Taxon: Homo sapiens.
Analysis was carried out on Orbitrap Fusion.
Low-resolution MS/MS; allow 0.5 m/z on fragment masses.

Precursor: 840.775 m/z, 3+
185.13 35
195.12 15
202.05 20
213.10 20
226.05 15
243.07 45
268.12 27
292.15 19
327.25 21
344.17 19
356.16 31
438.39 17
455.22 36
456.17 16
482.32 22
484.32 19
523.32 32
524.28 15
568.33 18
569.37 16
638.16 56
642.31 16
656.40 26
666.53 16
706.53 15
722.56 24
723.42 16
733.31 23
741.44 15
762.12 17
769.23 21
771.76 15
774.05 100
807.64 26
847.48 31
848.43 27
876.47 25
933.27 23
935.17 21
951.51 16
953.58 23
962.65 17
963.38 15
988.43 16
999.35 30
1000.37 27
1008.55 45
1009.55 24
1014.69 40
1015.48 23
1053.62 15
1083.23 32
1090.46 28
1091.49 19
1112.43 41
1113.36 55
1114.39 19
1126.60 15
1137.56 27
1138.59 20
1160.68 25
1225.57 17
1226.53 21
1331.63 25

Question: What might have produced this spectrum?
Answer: SNPGHYLGHLIGHEGPGSLLSELK[Label:13C(6)15N(2)]
Assignment confidence: 0.99

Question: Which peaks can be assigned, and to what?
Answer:
mz,ion
268.12,y2+
484.32,y4+
243.07,y4++
951.51,y9+
1008.55,y10+
1137.56,y11+
1331.63,y13+
666.53,y13++
876.47,y17++
933.27,y18++
1014.69,y19++
1083.23,y20++
774.05,y22+++
202.05,b2+
356.16,b4+
769.23,b7+
963.38,b9+
962.65,b19++
953.58,b19-H2O++
1053.62,b21-H2O++
482.32,b9++ or y14+++
638.16,y12++ or b6-H2O+
1009.55,y10+ iso1
1138.59,y11+ iso1